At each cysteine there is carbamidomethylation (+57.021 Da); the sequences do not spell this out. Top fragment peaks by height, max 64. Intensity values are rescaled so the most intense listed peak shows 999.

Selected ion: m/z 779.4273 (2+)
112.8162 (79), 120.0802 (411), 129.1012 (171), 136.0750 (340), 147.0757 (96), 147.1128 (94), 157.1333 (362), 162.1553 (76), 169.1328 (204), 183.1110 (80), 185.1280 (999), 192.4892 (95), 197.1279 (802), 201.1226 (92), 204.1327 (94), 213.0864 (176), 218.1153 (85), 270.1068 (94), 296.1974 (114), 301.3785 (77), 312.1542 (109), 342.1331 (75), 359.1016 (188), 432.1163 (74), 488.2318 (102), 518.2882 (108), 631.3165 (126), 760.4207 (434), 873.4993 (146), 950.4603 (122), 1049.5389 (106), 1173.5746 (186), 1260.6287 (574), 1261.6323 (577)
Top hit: IALSDNAIIENSLGK
Reliability: very strong
PTMs: none; Precursor error: -0.6 ppm; Share of listed intensity explained: 48%; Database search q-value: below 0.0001; Observed mass: 1556.840 Da; Residues whose order the peaks leave open: I1-A2, S4-A7, I9-E10, N11-L13
Interpreted peaks: y1-H2O = 129.1012 | y1 = 147.1128 | a2 = 157.1333 | b2 = 185.1280 | y2 = 204.1327 | y5 = 518.2882 | y7 = 760.4207 | y8 = 873.4993 | y12 = 1260.6287 | y12 iso1 = 1261.6323

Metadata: The sample derives from Trichoplax sp. H2. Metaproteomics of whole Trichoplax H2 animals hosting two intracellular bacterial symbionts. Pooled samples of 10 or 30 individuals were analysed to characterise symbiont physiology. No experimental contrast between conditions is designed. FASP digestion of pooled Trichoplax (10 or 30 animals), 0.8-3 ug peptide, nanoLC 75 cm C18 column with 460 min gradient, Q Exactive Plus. Enzyme: trypsin. Which fragmentation method? HCD.